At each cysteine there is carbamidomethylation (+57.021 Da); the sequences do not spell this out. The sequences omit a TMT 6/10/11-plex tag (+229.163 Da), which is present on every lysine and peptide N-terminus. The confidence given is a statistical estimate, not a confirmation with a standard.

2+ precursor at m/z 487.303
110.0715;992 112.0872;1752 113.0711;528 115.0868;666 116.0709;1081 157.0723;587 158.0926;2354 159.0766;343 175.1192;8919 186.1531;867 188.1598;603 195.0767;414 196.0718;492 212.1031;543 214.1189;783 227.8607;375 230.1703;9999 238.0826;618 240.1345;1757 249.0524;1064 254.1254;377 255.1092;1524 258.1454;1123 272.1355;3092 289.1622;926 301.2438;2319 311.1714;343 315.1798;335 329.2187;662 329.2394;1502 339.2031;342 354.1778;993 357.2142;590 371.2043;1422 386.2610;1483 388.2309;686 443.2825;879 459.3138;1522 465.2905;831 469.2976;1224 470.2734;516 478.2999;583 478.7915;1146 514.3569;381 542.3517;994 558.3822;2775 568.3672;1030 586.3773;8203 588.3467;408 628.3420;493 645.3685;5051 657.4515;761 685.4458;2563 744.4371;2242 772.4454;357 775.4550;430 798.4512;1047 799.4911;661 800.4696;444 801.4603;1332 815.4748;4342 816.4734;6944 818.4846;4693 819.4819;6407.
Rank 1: VGTVVNR (0.98)
Matched intensity: 60% | Backbone bonds with an ion: 5 of 6 | Organism: Drosophila melanogaster | Observed mass: 972.591 Da
Interpreted peaks: 175.12 -> y1+, 289.16 -> y2+, 388.23 -> y3+, 588.35 -> y5+, 645.37 -> y6+, 329.24 -> b1+, 386.26 -> b2+, 586.38 -> b4+, 685.45 -> b5+, 799.49 -> b6+, 158.09 -> y1-NH3+, 272.14 -> y2-NH3+, 371.20 -> y3-NH3+, 470.27 -> y4-NH3+, 628.34 -> y6-NH3+, 469.30 -> b3-H2O+, 568.37 -> b4-H2O+, 301.24 -> a1+, 459.31 -> a3+, 558.38 -> a4+, 657.45 -> a5+, 478.30 -> parent-H2O++, 478.79 -> parent-NH3++, 159.08 -> int GT, 214.12 -> int VN, 240.13 -> int GTV-H2O, 258.15 -> int GTV, 357.21 -> int GTVV, 112.09 -> Imm-R-NH3, 230.17 -> whole tag

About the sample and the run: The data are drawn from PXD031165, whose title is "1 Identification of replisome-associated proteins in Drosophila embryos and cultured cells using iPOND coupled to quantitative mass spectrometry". This one is from Drosophila melanogaster. Experimental condition: extract: iPOND streptavidin pull-down of EdU-labelled nascent chromatin; multiplexed conditions: EdU pulse and thymidine chase replicates. Proteolytic enzyme: trypsin. Fragmented by HCD.